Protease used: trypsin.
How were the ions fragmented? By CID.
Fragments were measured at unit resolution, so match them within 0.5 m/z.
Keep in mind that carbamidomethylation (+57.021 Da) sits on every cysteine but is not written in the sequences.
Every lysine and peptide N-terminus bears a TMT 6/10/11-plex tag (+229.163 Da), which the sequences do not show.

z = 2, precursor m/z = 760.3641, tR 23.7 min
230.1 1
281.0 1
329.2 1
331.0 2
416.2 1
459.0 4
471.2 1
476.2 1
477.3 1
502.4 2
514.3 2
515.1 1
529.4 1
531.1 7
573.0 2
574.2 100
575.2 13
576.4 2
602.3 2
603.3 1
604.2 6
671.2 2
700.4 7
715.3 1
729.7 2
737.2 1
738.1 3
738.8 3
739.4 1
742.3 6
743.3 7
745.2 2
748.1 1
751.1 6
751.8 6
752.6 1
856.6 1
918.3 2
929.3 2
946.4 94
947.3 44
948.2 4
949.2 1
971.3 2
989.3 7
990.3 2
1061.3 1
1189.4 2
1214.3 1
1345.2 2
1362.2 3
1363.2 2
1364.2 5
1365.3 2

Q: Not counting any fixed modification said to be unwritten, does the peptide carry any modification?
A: Negative.

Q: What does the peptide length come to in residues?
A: It contains 11 residues.

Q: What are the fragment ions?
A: b_1 = 331.0, b_2 = 459.0, y_4-NH3 = 514.3, b_3 = 574.2, b_3 M+1 = 575.2, y_5 = 602.3, b_6 = 918.3, y_8 = 946.4, y_8 M+1 = 947.3, b_7 = 989.3, b_7 M+1 = 990.3, y_10 = 1189.4

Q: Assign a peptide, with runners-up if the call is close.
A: {"TQDPCSAPQMR": 0.99}